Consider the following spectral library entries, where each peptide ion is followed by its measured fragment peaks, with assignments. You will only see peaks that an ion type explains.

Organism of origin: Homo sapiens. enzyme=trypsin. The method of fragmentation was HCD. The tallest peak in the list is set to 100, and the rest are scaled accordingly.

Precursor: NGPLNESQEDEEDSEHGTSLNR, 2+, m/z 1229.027
175.119(10) = y1
252.098(4) = b3-NH3
269.123(13) = b3
289.163(7) = y2
354.215(3) = a4
382.208(3) = b4
479.224(5) = b5-NH3
489.277(19) = y4
590.324(12) = y5
608.266(12) = b6-NH3
625.297(5) = b6
630.329(4) = y6-NH3
647.347(50) = y6
784.402(35) = y7
913.439(4) = y8
1000.482(41) = y9
1038.425(12) = y18 2+
1084.443(6) = b10
1115.498(14) = y10
1143.491(23) = y20 2+
1171.991(13) = y21 2+
1220.041(31) = precursor-H2O 2+
1220.516(100) = precursor-NH3 2+
1244.557(12) = y11
1373.610(20) = y12
1457.579(10) = b13
1488.625(24) = y13
1617.666(12) = y14
1832.774(28) = y16
2075.847(6) = y18
Confidence: 99%

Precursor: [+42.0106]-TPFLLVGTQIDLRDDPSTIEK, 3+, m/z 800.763
116.070(5) = a1
120.081(32) = imm F
129.103(11) = y1-H2O
130.086(5) = y1-NH3
147.112(13) = y1
185.165(15) = internal LV-CO
213.123(5) = a2
213.159(6) = internal LV
217.135(4) = internal PF-CO
223.107(61) = b2-H2O
227.173(6) = internal LL
233.164(9) = internal FL-CO
241.117(5) = b2
245.129(7) = internal PF
258.143(7) = y2-H2O
261.158(14) = internal FL
276.155(11) = y2
358.209(8) = internal PFL
370.176(51) = b3-H2O
374.242(7) = internal FLL
388.187(12) = b3
483.260(39) = b4-H2O
501.268(7) = b4
587.307(8) = y10 2+
596.342(22) = b5-H2O
674.370(42) = y6
815.916(6) = y14 2+
816.414(11) = y14 2+ isotope
844.427(72) = y15 2+
844.929(82) = y15 2+ isotope
885.455(6) = y16-NH3 2+
893.961(63) = y16 2+
894.463(99) = y16 2+ isotope
941.489(4) = y17-H2O 2+
950.503(58) = y17 2+
951.003(100) = y17 2+ isotope
1007.042(26) = y18 2+
1007.548(47) = y18 2+ isotope
1080.578(33) = y19 2+
1129.104(4) = y20 2+
1129.609(8) = y20 2+ isotope
Confidence: 99%

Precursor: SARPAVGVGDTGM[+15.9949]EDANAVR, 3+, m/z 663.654
129.102(4) = internal VG-CO
157.097(4) = internal VG
175.120(30) = y1
205.064(5) = internal GM[+15.9949]
274.104(7) = internal GDT
274.187(14) = y2
315.178(25) = b3
320.184(5) = b7 2+
329.146(4) = internal GVGD
345.225(19) = y3
369.717(14) = b8 2+
429.207(11) = y8-CH4SO 2+
455.741(6) = b10 2+
457.719(13) = y9-CH4SO 2+
459.270(23) = y4
461.205(12) = y8 2+
483.267(19) = b5
489.716(5) = y9 2+
497.257(4) = b11-H2O 2+
506.266(11) = b11 2+
508.244(11) = y10-CH4SO 2+
525.770(16) = b12-H2O 2+
530.305(56) = y5
531.734(4) = y10-NH3 2+
534.770(11) = b12 2+
540.244(11) = y10 2+
554.339(12) = a6
582.336(36) = b6
617.267(4) = y12-H2O 2+
639.359(94) = b7
642.321(25) = precursor-CH4SO 3+
645.334(80) = y6
657.981(5) = precursor-NH3 3+
710.433(34) = a8
738.426(68) = b8
756.366(15) = y7-H2O
774.376(100) = y7
795.448(32) = b9
857.418(17) = y8-CH4SO
910.474(84) = b10
914.432(26) = y9-CH4SO
921.417(23) = y8
978.426(47) = y9
1011.525(17) = b11
1015.478(11) = y10-CH4SO
1068.540(24) = b12
1079.476(6) = y10
1187.537(14) = y12-CH4SO
1251.539(9) = y12
Confidence: 99%

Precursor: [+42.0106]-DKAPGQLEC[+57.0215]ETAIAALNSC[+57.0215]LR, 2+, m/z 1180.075
175.119(17) = y1
268.129(21) = b2-H2O
283.141(100) = internal PGQ
286.139(14) = b2
339.167(69) = b3-H2O
354.178(12) = internal APGQ
357.178(58) = b3
396.224(38) = internal PGQL
525.268(36) = internal PGQLE
535.266(18) = y4
649.310(47) = y5
762.397(22) = y6
833.429(46) = y7
904.468(94) = y8
992.980(10) = y18-H2O 2+
993.483(16) = y18-NH3 2+
1001.987(67) = y18 2+
1017.550(46) = y9
1088.598(40) = y10
1189.637(54) = y11
1318.685(43) = y12
1478.707(90) = y13
1607.748(70) = y14
1720.838(46) = y15
1831.881(17) = y16-NH3
Confidence: 99%